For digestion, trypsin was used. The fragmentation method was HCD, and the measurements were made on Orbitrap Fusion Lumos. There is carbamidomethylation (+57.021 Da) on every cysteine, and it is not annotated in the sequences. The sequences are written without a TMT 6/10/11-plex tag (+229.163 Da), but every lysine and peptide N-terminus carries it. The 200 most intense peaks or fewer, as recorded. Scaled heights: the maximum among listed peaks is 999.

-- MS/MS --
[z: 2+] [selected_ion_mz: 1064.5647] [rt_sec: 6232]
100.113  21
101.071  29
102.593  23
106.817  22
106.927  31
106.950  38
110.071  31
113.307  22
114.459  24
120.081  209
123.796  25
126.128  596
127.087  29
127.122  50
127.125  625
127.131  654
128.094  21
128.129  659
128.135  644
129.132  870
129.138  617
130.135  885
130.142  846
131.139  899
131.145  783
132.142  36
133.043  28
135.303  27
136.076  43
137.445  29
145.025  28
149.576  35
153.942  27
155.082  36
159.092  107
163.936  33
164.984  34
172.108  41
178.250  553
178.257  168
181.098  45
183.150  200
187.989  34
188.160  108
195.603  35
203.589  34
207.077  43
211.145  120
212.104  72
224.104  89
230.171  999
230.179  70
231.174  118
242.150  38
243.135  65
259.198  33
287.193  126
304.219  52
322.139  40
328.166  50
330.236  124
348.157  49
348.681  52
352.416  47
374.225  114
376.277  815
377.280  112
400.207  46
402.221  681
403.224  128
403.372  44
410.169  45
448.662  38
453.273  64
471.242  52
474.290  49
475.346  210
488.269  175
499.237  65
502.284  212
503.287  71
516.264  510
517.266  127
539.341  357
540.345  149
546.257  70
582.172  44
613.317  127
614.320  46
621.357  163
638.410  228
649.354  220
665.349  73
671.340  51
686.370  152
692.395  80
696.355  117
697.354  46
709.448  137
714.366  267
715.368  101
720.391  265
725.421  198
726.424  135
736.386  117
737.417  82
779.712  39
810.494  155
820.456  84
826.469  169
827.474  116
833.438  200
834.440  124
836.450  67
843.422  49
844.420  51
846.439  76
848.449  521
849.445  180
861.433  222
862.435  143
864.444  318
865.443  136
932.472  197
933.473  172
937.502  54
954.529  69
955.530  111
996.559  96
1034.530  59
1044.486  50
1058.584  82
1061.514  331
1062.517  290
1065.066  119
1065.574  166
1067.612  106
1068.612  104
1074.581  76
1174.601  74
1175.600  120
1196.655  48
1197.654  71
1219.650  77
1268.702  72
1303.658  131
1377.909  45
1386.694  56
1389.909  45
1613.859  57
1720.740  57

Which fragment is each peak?
y1	376.277
y2	539.341
y3	725.421
y4	826.469
y5	954.529
y6	1067.612
y7	1196.655
b1	287.193
b2	402.221
b3	516.264
b4	613.317
b5	714.366
b6	861.433
b7	932.472
b8	1061.514
b9	1174.601
y5-NH3	937.502
b3-NH3	499.237
b5-H2O	696.355
b6-H2O	843.422
b8-NH3	1044.486
a1	259.198
a2	374.225
a3	488.269
a5	686.370
a6	833.438
internal FAE	348.157
internal PTFAE	546.257
immonium Q	101.071
immonium F	120.081
immonium Y	136.076
immonium W	159.092
cleaved tag	230.171
reporter ion	126.128
reporter ion	127.122
reporter ion	127.125
reporter ion	127.131
reporter ion	128.129
reporter ion	128.135
reporter ion	129.132
reporter ion	129.138
reporter ion	130.135
reporter ion	130.142
reporter ion	131.139
reporter ion	131.145
reporter ion isotope	132.142
cleaved tag isotope	231.174
y1 isotope	377.280
b2 isotope	403.224
b3 isotope	517.266
y2 isotope	540.345
b4 isotope	614.320
b5-H2O isotope	697.354
b5 isotope	715.368
y3 isotope	726.424
y4 isotope	827.474
a6 isotope	834.440
b6-H2O isotope	844.420
b6 isotope	862.435
b7 isotope	933.473
b8 isotope	1062.517
y6 isotope	1068.612

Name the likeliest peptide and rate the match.
GDNPTFAELQTWYK 99%

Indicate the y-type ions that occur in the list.
y1, y2, y3, y4, y5, y6 and y7.

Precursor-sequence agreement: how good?
m/z calculated: 1064.5594. Resulting error: +5.0 ppm.

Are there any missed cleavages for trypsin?
None present.

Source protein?
Arsenate reductase and related (Dhaf_2269, B8FST9), residues 33 to 46.